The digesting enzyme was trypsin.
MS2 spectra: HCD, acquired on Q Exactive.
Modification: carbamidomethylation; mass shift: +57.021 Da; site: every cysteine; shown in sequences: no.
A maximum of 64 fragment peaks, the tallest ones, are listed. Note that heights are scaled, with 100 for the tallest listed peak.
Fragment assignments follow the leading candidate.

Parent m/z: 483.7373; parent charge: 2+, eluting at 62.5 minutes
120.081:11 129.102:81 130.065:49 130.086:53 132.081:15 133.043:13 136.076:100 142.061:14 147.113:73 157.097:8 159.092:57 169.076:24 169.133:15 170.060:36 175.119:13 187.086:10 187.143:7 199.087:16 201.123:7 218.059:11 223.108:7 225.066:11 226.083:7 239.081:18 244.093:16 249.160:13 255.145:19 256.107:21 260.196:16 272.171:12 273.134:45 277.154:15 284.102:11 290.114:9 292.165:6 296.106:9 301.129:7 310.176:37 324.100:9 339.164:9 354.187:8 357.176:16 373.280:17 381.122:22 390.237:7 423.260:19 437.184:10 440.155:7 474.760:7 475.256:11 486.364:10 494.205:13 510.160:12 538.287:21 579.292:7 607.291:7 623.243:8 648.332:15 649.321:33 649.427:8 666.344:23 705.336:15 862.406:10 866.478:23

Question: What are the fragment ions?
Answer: y1-H2O 129.102; y1-NH3 130.086; Y immonium 136.076; y1 147.113; W immonium 159.092; a2 273.134; b2-NH3 284.102; y2-H2O 292.165; b2 301.129; y2 310.176; internal-QDL 357.176; y3 423.260; y4 538.287; y5-H2O 648.332; y5-NH3 649.321; y5 666.344

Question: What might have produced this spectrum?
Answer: NWQDLYK, probability 0.99

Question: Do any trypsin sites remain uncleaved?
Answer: No missed cleavages.

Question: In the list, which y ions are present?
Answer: y1, y2, y3, y4 and y5.

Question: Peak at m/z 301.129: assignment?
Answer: m/z 301.129 is due to b2, that is, the first 2 residues (NW), charge 1+.